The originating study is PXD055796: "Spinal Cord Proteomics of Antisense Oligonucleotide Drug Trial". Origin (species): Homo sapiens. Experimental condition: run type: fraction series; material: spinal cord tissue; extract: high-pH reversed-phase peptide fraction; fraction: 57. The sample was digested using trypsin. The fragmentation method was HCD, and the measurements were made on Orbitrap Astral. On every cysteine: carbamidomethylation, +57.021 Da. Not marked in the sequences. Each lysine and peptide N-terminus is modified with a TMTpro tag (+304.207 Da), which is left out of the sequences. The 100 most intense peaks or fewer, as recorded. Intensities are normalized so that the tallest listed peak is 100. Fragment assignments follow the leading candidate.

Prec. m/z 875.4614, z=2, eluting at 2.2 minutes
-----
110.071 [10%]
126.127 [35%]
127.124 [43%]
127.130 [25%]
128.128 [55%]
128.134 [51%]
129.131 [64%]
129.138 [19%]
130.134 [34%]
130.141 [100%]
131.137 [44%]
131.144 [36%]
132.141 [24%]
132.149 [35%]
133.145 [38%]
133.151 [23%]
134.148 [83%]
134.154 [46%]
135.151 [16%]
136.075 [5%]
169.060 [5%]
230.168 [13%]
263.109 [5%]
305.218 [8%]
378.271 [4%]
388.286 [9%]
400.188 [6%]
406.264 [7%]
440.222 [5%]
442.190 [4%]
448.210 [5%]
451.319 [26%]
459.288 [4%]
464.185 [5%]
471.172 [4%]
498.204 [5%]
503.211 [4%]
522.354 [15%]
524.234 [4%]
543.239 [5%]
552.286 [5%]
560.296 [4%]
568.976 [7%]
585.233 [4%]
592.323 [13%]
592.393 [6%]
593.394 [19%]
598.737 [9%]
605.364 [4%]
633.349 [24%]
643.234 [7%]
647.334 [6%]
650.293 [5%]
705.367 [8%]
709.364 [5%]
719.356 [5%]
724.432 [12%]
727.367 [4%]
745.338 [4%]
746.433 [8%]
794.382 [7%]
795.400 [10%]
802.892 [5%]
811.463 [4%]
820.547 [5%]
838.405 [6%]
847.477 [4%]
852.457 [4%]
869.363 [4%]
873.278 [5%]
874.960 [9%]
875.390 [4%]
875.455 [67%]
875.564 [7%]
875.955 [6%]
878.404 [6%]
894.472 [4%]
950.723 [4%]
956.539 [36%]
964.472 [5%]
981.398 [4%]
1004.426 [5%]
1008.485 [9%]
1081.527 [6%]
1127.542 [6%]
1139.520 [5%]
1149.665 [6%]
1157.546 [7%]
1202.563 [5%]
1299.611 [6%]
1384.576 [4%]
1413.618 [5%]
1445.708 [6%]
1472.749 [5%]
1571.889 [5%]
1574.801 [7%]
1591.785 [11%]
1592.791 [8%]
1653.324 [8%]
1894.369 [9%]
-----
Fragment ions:
451.319: y1 +K
522.354: y2 +A
593.394: y3 +A
724.432: y4 +M
838.405: b5
1157.546: b8 +STM
1299.611: b10 +AA
719.356: b4-H2O
1008.485: b7-H2O
1139.520: b8-H2O
875.455: p++
126.127: reporter ion
127.124: reporter ion
127.130: reporter ion
128.128: reporter ion
128.134: reporter ion
129.131: reporter ion
129.138: reporter ion
130.134: reporter ion
130.141: reporter ion
131.137: reporter ion
131.144: reporter ion
132.141: reporter ion
132.149: reporter ion
133.145: reporter ion
133.151: reporter ion
134.148: reporter ion
134.154: reporter ion
135.151: reporter ion
875.955: p++ isotope
Peptide matches: {"SESETSTMAAK": "high, 99%"}
Modified residues: only the fixed ones; Chemical formula: C60[13C]14H126N14[15N]4O27S; Calculated monoisotopic mass: 1748.9112 Da; Explained intensity: 67%; Cleavages seen: 5 of 10; Order not fixed by the main ion series: S1-T5, S6-T7